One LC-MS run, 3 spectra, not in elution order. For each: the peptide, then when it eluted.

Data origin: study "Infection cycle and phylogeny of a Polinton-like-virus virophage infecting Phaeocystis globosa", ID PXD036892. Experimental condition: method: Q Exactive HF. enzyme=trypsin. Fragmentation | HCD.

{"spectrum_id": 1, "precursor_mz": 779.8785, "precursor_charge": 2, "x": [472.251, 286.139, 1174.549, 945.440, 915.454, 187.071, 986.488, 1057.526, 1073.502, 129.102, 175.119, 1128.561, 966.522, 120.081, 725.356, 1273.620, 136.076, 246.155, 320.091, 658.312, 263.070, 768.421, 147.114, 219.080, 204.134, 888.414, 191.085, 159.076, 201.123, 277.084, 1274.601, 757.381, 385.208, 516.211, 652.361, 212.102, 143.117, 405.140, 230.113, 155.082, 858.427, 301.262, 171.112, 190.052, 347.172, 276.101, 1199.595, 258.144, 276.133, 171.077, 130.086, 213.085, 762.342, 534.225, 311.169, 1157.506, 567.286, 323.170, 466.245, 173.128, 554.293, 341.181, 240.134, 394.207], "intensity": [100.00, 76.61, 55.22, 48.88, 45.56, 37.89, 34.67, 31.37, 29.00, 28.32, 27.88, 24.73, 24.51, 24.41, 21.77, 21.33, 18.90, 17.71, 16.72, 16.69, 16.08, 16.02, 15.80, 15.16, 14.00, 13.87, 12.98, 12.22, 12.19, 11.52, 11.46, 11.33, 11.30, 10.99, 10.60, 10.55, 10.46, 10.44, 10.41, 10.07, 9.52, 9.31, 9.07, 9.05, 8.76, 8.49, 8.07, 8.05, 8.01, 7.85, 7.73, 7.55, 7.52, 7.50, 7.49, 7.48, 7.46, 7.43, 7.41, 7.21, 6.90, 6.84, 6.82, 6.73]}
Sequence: DAVVTQGYSATYGAR, 99%
Peak labels: b3 = 286.139; y11 = 1174.549; y9 = 945.440; b2 = 187.071; y10 = 1073.502; y1 = 175.119; y7 = 725.356; y12 = 1273.620; immonium Y = 136.076; y2 = 246.155; y8 = 888.414; a2 = 159.076; b4 = 385.208; a3 = 258.144; y5 = 567.286; y4 = 466.245
Eluted at 48.7 min

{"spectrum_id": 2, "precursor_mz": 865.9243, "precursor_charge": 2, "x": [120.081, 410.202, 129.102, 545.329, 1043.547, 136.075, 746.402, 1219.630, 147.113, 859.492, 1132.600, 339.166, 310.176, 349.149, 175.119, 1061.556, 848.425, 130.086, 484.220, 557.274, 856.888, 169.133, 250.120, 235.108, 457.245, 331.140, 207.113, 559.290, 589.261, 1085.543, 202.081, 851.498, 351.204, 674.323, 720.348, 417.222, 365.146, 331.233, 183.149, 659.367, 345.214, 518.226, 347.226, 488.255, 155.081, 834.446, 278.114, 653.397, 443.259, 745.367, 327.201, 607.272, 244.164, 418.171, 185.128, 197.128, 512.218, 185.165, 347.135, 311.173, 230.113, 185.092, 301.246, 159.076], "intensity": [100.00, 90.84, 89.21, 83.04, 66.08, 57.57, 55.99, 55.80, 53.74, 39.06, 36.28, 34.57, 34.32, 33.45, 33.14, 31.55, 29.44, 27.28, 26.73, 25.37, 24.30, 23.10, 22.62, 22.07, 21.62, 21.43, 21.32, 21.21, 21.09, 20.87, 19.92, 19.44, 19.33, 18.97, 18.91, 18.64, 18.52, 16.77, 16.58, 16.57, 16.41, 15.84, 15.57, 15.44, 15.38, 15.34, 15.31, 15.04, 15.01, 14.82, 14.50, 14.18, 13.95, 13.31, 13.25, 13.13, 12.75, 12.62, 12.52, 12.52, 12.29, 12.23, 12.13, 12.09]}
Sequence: FSNYSAW[+15.9949]LSNPTTVK, 90%
Peak labels: immonium F = 120.081; y1-H2O = 129.102; y5 = 545.329; y9-H2O = 1043.547; immonium Y = 136.075; y7 = 746.402; y11 = 1219.630; y1 = 147.113; y8 = 859.492; y10 = 1132.600; b3 = 349.149; y9 = 1061.556; y1-NH3 = 130.086; a4 = 484.220; NY-CO internal = 250.120; b2 = 235.108; b3-H2O = 331.140; a2 = 207.113; SN internal = 202.081; SNY internal = 365.146; y6 = 659.367; y3 = 347.226; NY internal = 278.114; b4 = 512.218; SNY-H2O internal = 347.135; SA internal = 159.076
Eluted at 74.7 min

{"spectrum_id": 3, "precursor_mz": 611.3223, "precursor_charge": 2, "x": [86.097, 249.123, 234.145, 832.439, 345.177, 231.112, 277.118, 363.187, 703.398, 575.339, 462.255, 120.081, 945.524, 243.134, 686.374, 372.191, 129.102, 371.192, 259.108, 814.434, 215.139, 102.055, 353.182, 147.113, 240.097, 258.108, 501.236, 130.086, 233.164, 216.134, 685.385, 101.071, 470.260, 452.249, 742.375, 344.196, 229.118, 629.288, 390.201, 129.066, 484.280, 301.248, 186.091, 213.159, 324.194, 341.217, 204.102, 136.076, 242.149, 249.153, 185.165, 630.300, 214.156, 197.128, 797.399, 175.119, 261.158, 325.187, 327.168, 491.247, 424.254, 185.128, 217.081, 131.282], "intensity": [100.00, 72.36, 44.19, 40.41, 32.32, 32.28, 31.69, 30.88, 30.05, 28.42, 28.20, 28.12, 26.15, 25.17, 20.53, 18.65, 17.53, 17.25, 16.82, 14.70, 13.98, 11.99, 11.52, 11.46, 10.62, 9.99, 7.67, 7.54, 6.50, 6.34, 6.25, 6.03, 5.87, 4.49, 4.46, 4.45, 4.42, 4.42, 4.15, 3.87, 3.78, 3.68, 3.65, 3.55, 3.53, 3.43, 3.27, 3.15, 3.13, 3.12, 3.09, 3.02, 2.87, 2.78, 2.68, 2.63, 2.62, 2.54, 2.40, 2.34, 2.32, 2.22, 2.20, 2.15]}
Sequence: EFLEQLVESK, 99%
Peak labels: immonium L/I = 86.097; a2 = 249.123; y2 = 234.145; y7 = 832.439; y3-H2O = 345.177; b2 = 277.118; y3 = 363.187; y6 = 703.398; y5 = 575.339; y4 = 462.255; immonium F = 120.081; y8 = 945.524; LE internal = 243.134; y6-NH3 = 686.374; b3-H2O = 372.191; y1-H2O = 129.102; LEQ internal = 371.192; b2-H2O = 259.108; y7-H2O = 814.434; LE-CO internal = 215.139; a1 = 102.055; LEQ-H2O internal = 353.182; y1 = 147.113; EQ-H2O internal = 240.097; EQ internal = 258.108; b4-H2O = 501.236; y1-NH3 = 130.086; FL-CO internal = 233.164; y2-H2O = 216.134; y6-H2O = 685.385; immonium Q = 101.071; EQLV internal = 470.260; b6-H2O = 742.375; VE internal = 229.118; b5-H2O = 629.288; b3 = 390.201; LV internal = 213.159; QLV internal = 341.217; QL internal = 242.149; LV-CO internal = 185.165; QL-CO internal = 214.156; FL internal = 261.158; ES internal = 217.081
Eluted at 99.2 min